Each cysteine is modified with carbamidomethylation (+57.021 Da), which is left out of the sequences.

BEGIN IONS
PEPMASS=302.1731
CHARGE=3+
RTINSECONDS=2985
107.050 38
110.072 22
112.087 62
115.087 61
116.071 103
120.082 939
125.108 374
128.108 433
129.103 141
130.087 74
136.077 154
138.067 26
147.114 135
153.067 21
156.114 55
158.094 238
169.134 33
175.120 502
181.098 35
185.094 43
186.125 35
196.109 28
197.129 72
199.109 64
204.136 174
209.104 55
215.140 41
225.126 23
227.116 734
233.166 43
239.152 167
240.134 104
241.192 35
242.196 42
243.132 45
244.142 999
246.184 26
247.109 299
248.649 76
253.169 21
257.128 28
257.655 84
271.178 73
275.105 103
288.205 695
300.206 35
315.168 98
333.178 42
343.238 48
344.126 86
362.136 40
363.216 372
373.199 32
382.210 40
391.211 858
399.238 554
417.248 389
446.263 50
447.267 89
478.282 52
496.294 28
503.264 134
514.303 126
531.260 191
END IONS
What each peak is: 175.120 y_1 | 288.205 y_2 | 417.248 y_3 | 514.303 y_4 | 257.655 y_4^2+ | 244.142 b_2 | 391.211 b_3 | 196.109 b_3^2+ | 158.094 y_1-17 | 271.178 y_2-17 | 399.238 y_3-18 | 496.294 y_4-18 | 248.649 y_4-18^2+ | 227.116 b_2-17 | 373.199 b_3-18 | 363.216 a_3 | 112.087 imm. R-17 | 120.082 imm. F
Likeliest peptide: SRFPELR
P(correct): 0.99
Molecular formula: C40H65N13O11; Theoretical neutral mass: 903.4926 Da; Error: +5.3 ppm; Intensity explained: 63%; Bond coverage: 5 of 6; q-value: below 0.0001; Protein: 26S proteasome non-ATPase regulatory subunit 6 (101735567, A0A8R1WN58); Protein positions: 240-246; Taxon: Bombyx mori; Neutral mass: 903.497 Da

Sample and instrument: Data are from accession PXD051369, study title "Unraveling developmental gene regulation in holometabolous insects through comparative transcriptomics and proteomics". The sample was obtained from Bombyx mori. Experimental condition: material: whole animal; time: egg, freshly laid (white); stage: egg. Protease for the digest: trypsin. Spectra from Orbitrap Exploris 480, fragmentation method HCD.